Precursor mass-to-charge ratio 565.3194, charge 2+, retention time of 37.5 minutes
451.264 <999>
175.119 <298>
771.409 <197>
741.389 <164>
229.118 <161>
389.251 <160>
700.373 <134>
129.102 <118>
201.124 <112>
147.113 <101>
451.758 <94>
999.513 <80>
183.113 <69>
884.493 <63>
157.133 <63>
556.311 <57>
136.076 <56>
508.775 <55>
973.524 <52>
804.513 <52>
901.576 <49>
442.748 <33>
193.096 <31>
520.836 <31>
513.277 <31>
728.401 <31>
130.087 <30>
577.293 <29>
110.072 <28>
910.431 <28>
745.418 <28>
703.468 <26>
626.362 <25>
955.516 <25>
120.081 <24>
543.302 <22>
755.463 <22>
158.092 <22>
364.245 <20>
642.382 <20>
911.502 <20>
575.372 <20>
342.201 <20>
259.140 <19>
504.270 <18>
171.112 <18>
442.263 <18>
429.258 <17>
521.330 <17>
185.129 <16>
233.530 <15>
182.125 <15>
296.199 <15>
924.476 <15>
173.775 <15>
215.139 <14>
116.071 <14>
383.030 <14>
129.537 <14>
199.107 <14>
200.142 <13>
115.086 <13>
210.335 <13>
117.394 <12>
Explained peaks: 157.133 int. IA-CO, 158.092 y1-NH3, 175.119 y1, 185.129 int. IA, 201.124 a2, 215.139 int. IT, 229.118 b2, 259.140 y2-NH3, 342.201 b3, 389.251 y3, 442.263 y8-H2O^2+, 442.748 y8-NH3^2+, 451.264 y8^2+, 508.775 y9^2+, 556.311 p-H2O^2+, 626.362 b6, 700.373 y6-NH3, 741.389 b7, 771.409 y7-NH3, 884.493 y8-NH3, 955.516 b9, 999.513 y9-NH3
Top hit: LDIAGRDITR (99%)
Theoretical neutral mass: 1128.6251 Da
Share of listed intensity explained: 68%
From protein: Actin-related protein 2 (ACTR2, P61160)
Measured neutral mass: 1128.624 Da
Residues whose order the peaks leave open: A4-R6, I8-T9
Likely also present: LDPTKTTLLK [z=2] - 147.113 y1, 575.372 y5, 703.468 y6, 804.513 y7, 901.576 y8

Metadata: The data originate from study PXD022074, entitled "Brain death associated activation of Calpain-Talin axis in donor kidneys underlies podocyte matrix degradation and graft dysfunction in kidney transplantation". The sample was prepared from Homo sapiens. Sample details: run type: fraction series; material: kidney cortex biopsy, pooled; fraction: gel slice 15. Proteins were proteolysed with trypsin. Mass spectrometer: Q Exactive HF.